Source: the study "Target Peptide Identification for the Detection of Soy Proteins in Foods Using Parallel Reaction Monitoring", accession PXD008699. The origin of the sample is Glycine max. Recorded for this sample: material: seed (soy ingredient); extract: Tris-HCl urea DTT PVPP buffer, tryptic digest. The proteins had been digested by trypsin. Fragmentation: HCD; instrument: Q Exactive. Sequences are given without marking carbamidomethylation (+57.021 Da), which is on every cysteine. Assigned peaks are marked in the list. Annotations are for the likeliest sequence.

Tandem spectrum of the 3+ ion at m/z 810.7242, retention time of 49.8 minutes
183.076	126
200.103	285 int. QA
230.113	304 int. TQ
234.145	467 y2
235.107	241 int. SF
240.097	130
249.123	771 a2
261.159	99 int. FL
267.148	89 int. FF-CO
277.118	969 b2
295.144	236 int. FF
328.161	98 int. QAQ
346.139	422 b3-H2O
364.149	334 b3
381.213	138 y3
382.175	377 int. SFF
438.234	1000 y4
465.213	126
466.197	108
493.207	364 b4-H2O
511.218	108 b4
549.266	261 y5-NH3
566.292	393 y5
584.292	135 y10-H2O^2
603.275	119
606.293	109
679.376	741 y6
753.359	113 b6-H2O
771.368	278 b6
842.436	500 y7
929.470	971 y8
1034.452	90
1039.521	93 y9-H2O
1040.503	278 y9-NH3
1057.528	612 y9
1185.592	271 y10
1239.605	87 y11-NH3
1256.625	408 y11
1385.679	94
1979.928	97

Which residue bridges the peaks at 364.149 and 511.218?
The peaks are 147.069 apart, matching phenylalanine (F) with residue mass 147.068.

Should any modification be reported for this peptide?
No, there is none to report.

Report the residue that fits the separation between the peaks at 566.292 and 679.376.
For a gap of 113.084, the match is leucine or isoleucine (L/I), with residue mass 113.084.

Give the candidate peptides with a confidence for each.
{"FESFFLSSTQAQQSYLQGFSK": "confident, 99%"}

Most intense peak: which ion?
What appears at m/z 438.234 is y4, namely the last 4 residues (GFSK), charge 1+.